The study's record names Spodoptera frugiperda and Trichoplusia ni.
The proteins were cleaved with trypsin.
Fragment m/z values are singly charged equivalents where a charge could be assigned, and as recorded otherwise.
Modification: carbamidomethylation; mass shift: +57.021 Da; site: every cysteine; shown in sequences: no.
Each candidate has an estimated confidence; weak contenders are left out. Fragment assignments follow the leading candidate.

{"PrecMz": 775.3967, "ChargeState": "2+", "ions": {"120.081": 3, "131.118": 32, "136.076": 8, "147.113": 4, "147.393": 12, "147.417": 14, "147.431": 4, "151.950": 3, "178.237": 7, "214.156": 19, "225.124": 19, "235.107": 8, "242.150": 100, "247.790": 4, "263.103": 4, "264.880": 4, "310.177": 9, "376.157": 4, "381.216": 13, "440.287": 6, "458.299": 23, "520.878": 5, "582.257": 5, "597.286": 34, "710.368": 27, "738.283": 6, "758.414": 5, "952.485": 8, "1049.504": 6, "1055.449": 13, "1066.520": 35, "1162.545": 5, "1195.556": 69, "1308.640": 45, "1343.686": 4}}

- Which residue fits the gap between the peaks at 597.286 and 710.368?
  The spacing of 113.082 matches leucine or isoleucine (L/I), whose residue mass is 113.084.

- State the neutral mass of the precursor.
  Subtract 1.00728 from the m/z and multiply the result by 2: 1548.779 Da.

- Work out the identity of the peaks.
  242.150 [b2]; 1195.556 [y10]; 1308.640 [y11]; 1066.520 [y9]; 597.286 [y5]; 710.368 [y6]; 225.124 [b2-17]; 214.156 [a2]; 381.216 [y3]; 310.177 [y2]; 235.107 [int AY]; 952.485 [y8]; 136.076 [imm. Y]; 1049.504 [y9-17]; 147.113 [y1]

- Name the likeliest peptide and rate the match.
  LQIENNQLSEAYK
Confidence: 99%